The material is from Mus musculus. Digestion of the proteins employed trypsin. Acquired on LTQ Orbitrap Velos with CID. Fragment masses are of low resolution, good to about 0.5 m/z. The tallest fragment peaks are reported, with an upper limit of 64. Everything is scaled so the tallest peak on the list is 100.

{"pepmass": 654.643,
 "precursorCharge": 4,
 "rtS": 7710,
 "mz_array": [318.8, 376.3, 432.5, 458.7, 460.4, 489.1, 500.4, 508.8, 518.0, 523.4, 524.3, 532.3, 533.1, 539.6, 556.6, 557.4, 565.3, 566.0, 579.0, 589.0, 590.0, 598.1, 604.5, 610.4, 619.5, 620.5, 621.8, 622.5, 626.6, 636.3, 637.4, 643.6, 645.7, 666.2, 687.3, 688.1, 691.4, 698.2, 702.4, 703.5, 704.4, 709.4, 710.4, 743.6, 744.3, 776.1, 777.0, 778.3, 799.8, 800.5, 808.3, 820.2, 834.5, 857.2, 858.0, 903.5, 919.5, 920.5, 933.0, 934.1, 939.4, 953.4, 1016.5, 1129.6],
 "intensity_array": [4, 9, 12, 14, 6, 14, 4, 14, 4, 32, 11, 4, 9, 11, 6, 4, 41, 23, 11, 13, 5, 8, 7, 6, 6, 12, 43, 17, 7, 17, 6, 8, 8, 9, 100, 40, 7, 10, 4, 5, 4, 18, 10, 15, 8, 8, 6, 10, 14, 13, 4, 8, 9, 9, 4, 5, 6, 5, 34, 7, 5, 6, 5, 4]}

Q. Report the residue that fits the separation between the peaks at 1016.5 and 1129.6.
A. The gap equals 113.1 and corresponds to leucine or isoleucine (L/I), which has a residue mass of 113.1.

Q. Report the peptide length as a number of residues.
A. Length: 16 residues.

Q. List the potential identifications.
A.
1. (+229.16)-FC(+125.05)NLALLLPVVTK(+229.16)EDK(+229.16) (99%)

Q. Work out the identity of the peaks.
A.
376.3 y(1)
458.7 y(8) 3+
565.3 b(7) 2+
620.5 y(3)
621.8 b(8) 2+
687.3 y(8) 2+
691.4 a(3)
702.4 b(3)-NH3
820.2 b(12) 2+
857.2 y(11) 2+
903.5 b(5)
1016.5 b(6)
1129.6 b(7)

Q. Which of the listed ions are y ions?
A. y1, y3, y8 and y11.

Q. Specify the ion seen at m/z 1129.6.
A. m/z: 1129.6 | Ion: b(7) | Description: the first 7 residues (FCNLALL), charge 1+

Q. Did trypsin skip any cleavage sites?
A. 1; cleavage was missed after K13.

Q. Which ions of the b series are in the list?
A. b5, b6, b7, b8 and b12.